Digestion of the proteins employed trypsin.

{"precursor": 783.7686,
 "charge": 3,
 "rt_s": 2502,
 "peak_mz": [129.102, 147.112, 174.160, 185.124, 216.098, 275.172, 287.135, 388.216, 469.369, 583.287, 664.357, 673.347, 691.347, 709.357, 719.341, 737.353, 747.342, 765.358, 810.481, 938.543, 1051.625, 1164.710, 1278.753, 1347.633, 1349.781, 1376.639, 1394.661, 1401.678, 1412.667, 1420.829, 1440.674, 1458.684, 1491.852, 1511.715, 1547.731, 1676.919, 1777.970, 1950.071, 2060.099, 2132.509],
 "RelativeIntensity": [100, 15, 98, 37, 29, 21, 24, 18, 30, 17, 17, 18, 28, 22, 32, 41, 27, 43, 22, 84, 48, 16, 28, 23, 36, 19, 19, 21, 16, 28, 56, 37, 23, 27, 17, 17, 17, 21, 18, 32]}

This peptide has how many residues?
The peptide has 25 residues.

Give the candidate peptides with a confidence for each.
LASQATTNAAAANLLGAHTLAIGAK - almost certain

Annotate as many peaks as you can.
129.102 -> y1-H2O, 147.112 -> y1, 275.172 -> y3, 287.135 -> int(ASQ), 673.347 -> b7, 810.481 -> y8, 938.543 -> y10, 1051.625 -> y11, 1164.710 -> y12, 1278.753 -> y13, 1349.781 -> y14, 1420.829 -> y15, 1491.852 -> y16, 1676.919 -> y18, 1777.970 -> y19, 1950.071 -> y21, 2060.099 -> y22-H2O

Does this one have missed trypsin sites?
No.